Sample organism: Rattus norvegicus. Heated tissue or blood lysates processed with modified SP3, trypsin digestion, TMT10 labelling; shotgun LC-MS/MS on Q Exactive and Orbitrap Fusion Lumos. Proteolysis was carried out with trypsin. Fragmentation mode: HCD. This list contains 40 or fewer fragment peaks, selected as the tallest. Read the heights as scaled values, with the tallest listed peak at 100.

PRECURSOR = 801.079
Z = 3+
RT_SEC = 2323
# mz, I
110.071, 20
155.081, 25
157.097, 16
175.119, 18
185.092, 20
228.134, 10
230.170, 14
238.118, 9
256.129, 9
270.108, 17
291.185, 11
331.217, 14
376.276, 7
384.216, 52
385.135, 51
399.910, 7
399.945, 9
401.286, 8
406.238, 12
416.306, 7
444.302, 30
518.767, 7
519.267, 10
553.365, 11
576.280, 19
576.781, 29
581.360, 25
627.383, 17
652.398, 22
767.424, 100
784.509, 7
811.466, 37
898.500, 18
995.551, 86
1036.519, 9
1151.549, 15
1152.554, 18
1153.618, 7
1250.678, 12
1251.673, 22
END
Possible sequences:
  (+229.16)-TLHADPGDDPGTPSPSPEIIR | 99%
Molecular formula: C101[13C]4H166N27[15N]O36 | Calculated monoisotopic mass: 2400.2124 Da | Intensity explained: 88% | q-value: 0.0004 | Protein: Gem-interacting protein (Gmip, D3ZA46) | Protein positions: 646-666 | Protein's organism: Rattus norvegicus | Neutral mass: 2400.215 Da | Stretches of unproven order: P6-D8, G11-T12, P15-S16, P17-E18
Annotation:
767.424  b5
995.551  y9
384.216  b5^2+
385.135  int. DPGD
811.466  y7
444.302  b2
581.360  b3
155.081  int. PG
652.398  b4
185.092  int. PS
110.071  Imm-H
576.280  b9^2+
175.119  y1
1152.554  b9 iso1
898.500  y8
270.108  int. DPG
627.383  y5
157.097  int. PS-28
1151.549  b9
230.170  intact tag
331.217  b1
406.238  y7^2+
1250.678  y12
291.185  b3^2+
553.365  a3
238.118  int. PGT-18
256.129  int. PGT
1036.519  b8
401.286  y3
518.767  b8^2+
416.306  a2
1153.618  y11